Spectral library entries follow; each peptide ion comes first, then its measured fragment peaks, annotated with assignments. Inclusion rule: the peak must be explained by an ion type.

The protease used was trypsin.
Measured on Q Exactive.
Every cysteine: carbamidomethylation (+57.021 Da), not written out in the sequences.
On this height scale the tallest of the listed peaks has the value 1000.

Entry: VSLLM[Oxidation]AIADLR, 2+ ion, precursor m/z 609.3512
(175.119,354) (y1)
(187.108,135) (b2)
(282.182,264) (b3-H2O)
(288.203,1000) (y2)
(658.387,652) (y6)
(741.423,820) (y7-CH4SO)
(805.423,127) (y7)
Probability correct: 99%

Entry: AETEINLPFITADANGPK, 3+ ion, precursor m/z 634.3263
(102.055,255) (E immonium)
(120.081,322) (F immonium)
(155.081,157) (internal-GP)
(173.092,471) (a2)
(200.138,117) (internal-IN-CO)
(201.087,311) (b2)
(203.102,104) (internal-ET-CO)
(213.086,92) (internal-ET-H2O)
(215.139,99) (internal-IT)
(217.133,421) (internal-PF-CO)
(228.134,219) (internal-IN)
(231.097,216) (internal-ET)
(244.165,221) (y2)
(245.128,326) (internal-PF)
(284.123,120) (b3-H2O)
(301.186,320) (y3)
(398.204,129) (y4-NH3)
(413.165,94) (b4-H2O)
(415.228,185) (y4)
(431.177,108) (b4)
(469.240,86) (y5-NH3)
(486.267,344) (y5)
(601.293,414) (y6)
(658.301,128) (b6)
(672.329,466) (y7)
(753.371,86) (b7-H2O)
(756.349,102) (y8-NH3)
(771.385,144) (b7)
(773.376,1000) (y8)
(886.456,329) (y9)
(1033.534,204) (y10)
(1130.583,165) (y11)
Probability correct: 99%

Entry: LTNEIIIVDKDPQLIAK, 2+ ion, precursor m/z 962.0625
(187.144,184) (a2)
(215.139,122) (b2)
(216.098,97) (internal-TN)
(218.151,123) (y2)
(226.119,104) (internal-PQ)
(244.094,186) (internal-NE)
(311.172,96) (b3-H2O)
(331.234,80) (y3)
(339.204,195) (internal-PQL)
(345.141,172) (internal-TNE)
(357.177,217) (internal-NEI)
(430.229,109) (a4)
(441.197,142) (b4-NH3)
(452.287,107) (internal-PQLI)
(458.225,687) (b4)
(543.314,103) (a5)
(553.299,90) (b5-H2O)
(554.283,79) (b5-NH3)
(571.310,490) (b5)
(666.382,84) (b6-H2O)
(667.374,88) (b6-NH3)
(669.430,1000) (y6)
(684.395,319) (b6)
(784.456,141) (y7)
(912.554,191) (y8)
(1027.579,314) (y9)
(1126.648,494) (y10)
(1239.735,553) (y11)
(1254.700,221) (b11)
(1352.819,460) (y12)
Probability correct: 99%